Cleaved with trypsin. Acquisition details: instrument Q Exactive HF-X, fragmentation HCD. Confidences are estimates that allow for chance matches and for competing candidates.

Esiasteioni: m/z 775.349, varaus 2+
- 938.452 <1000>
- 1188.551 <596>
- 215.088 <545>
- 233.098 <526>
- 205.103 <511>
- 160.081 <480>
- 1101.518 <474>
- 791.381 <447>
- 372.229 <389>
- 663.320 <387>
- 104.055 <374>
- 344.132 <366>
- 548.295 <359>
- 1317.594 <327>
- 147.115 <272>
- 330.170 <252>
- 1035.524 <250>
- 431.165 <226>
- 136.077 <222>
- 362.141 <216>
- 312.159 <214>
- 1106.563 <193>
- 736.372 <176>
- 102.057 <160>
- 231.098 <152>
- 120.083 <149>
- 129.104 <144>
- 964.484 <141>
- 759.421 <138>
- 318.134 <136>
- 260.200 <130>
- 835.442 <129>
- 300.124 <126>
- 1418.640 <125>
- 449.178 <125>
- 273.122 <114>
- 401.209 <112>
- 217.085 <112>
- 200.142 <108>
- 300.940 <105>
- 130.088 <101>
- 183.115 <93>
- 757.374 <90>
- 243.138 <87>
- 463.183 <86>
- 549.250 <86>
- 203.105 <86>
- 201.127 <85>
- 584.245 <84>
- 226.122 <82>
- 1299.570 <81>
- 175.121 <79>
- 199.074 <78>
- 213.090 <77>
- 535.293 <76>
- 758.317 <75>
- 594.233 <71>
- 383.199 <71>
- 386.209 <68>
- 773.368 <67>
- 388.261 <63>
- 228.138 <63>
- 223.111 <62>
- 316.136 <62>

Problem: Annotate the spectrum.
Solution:
mz,ion
147.115,y(1) +K
260.200,y(2) +L
388.261,y(3) +Q
548.295,y(4) +C[Carbamidomethyl]
663.320,y(5) +D
791.381,y(6) +Q
938.452,y(7) +F
1101.518,y(8) +Y
1188.551,y(9) +S
1317.594,y(10) +E
1418.640,y(11) +T
233.098,b(2) +MT
362.141,b(3) +E
449.178,b(4) +S
129.104,y(1)-H2O
130.088,y(1)-NH3
773.368,y(6)-H2O
1299.570,y(10)-H2O
215.088,b(2)-H2O
344.132,b(3)-H2O
431.165,b(4)-H2O
594.233,b(5)-H2O
205.103,a(2)
199.074,internal-ES-H2O
217.085,internal-ES
300.124,internal-TES-H2O
318.134,internal-TES
102.057,immonium E
104.055,immonium M
120.083,immonium F
136.077,immonium Y

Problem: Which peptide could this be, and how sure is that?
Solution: MTESYFQDC[Carbamidomethyl]QLK
How sure: high
Likely also present: LSELAAEVSNYPQK/2 at m/z 774.91, with b(2) 201.127, b(3) 330.170, y(3) 372.229, y(4) 535.293, y(6) 736.372, y(7) 835.442, y(8) 964.484, y(9) 1035.524, y(10) 1106.563